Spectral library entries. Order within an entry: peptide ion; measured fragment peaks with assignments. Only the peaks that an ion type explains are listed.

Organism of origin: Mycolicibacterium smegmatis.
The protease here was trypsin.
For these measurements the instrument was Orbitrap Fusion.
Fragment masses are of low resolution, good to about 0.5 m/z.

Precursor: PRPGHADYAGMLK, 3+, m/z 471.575
129.10  0.41 = y1-H2O
130.09  0.57 = y1-NH3
136.10  0.41 = Imm-Y
147.09  0.61 = y1
226.20  0.11 = a2
237.10  0.18 = b2-NH3
254.17  0.49 = b2
260.18  0.33 = y2
273.32  0.66 = b5^2+
308.87  0.25 = b6^2+
366.29  0.97 = b7^2+
408.31  0.12 = b4
447.82  0.35 = b8^2+
483.41  0.41 = b9^2+
511.93  1.00 = b10^2+
519.24  0.21 = y5
545.23  0.37 = b5
658.28  0.09 = y12^2+
731.32  0.11 = b7
797.40  0.17 = y7
798.36  0.11 = y7 iso1
1022.44  0.21 = b10
1023.51  0.09 = b10 iso1
1153.58  0.06 = b11
Posterior probability: 99%

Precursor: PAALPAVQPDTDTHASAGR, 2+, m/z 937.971
141.13  0.05 = a2
169.11  0.36 = b2
175.17  0.08 = y1
232.14  0.04 = y2
240.13  1.00 = b3
285.22  0.04 = y3-H2O
303.26  0.05 = y3
325.30  0.29 = a4
353.22  0.30 = b4
354.15  0.04 = b4 iso1
390.23  0.04 = y4
422.35  0.08 = a5
521.23  0.07 = b6
619.41  0.10 = y12-H2O^2+
699.37  0.15 = y7
762.08  0.21 = y15^2+
915.42  0.18 = y9
1127.59  0.44 = y11
1128.52  0.18 = y11 iso1
1237.65  0.05 = y12-H2O
1255.59  0.15 = y12
1354.76  0.07 = y13
Posterior probability: 99%

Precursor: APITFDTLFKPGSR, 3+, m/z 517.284
141.06  0.38 = a2
157.07  0.19 = y1-H2O
169.06  0.37 = b2
175.09  0.32 = y1
208.72  0.10 = y4^2+
346.25  0.15 = y6^2+
416.29  1.00 = y4
417.19  0.22 = y4 iso1
453.43  0.35 = y8^2+
501.78  0.17 = y9-H2O^2+
511.02  0.24 = y9^2+
544.29  0.33 = y5
584.44  0.64 = y10^2+
635.10  0.75 = y11^2+
691.49  0.92 = y12^2+ or y6
804.44  0.25 = y7
905.51  0.10 = y8
1020.52  0.22 = y9
1167.60  0.16 = y10
Posterior probability: 99%